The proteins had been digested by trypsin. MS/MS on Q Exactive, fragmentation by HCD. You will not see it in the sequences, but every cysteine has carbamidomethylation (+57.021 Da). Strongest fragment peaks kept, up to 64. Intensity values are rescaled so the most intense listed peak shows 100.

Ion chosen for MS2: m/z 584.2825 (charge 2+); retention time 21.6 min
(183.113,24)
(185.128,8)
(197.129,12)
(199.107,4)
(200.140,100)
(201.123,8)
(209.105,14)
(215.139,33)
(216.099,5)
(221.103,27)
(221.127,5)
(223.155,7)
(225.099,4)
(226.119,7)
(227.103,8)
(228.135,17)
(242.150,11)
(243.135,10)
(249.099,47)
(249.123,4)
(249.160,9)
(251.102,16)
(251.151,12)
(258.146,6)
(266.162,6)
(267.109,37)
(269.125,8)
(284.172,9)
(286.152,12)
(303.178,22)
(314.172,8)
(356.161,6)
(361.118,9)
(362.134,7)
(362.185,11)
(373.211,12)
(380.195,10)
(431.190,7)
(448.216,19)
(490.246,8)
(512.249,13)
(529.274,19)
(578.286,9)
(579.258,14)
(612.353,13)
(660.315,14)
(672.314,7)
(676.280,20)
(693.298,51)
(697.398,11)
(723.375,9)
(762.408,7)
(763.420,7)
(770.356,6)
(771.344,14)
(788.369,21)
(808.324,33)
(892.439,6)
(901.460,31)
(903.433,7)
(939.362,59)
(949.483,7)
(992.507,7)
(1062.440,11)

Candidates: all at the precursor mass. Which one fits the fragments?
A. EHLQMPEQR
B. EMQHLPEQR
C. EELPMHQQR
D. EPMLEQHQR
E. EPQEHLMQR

Candidate A: EHLQMPEQR. Ion types: b and y; matched: 7 for A, 2 for B, 1 for C, 2 for D and 2 for E.

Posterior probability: 99%
Peak identities: 249.099 (b2-18), 267.109 (b2), 286.152 (y2-17), 303.178 (y2), 362.185 (b3-18), 380.195 (b3), 490.246 (b4-18), 512.249 (y4-17), 529.274 (y4), 660.315 (y5), 770.356 (y6-18), 771.344 (y6-17), 788.369 (y6), 901.460 (y7)